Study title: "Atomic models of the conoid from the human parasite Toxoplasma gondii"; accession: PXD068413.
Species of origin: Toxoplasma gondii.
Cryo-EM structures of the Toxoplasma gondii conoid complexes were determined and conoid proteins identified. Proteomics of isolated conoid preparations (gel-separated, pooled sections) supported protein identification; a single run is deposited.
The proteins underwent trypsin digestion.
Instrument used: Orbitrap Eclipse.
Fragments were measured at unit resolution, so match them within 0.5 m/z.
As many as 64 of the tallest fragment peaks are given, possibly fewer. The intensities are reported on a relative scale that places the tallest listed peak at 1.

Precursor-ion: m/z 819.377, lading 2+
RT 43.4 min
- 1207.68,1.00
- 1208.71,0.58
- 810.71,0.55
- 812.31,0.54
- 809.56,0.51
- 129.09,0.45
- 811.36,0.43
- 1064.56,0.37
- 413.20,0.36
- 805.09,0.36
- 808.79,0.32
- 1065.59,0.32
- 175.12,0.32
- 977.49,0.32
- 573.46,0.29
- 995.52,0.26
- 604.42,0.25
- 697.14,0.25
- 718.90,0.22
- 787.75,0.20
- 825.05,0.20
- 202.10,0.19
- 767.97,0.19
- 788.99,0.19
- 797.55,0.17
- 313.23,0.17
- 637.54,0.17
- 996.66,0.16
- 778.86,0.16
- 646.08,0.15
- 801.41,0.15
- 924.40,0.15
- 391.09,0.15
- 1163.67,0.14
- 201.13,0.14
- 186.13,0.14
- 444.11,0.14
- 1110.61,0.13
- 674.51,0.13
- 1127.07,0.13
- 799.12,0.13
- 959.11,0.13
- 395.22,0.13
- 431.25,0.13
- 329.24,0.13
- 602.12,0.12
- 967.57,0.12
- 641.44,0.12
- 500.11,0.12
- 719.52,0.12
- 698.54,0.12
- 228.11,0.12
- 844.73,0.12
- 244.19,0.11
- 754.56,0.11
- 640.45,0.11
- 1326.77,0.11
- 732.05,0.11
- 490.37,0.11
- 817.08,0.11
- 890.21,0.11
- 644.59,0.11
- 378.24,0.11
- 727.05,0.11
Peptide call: SGGAGTPDADTAFVTDR (confidence 99%)
Modified residues: none
Formula: C67H104N20O28
Monoisotopic mass: 1636.7329 Da
Matched intensity: 38%
Protein: C6H2-type domain-containing protein (TGME49_294220, A0A125YZN7)
Measured neutral mass: 1636.739 Da
Peak labels:
* 175.12 = y1
* 202.10 = b3
* 391.09 = y3
* 413.20 = b6-H2O
* 431.25 = b6
* 490.37 = y4
* 604.42 = y11++
* 718.90 = y14++
* 801.41 = a10
* 809.56 = y7
* 810.71 = precursor-H2O++
* 924.40 = y8
* 995.52 = y9
* 996.66 = y9 iso1
* 1110.61 = y10
* 1207.68 = y11
* 1208.71 = y11 iso1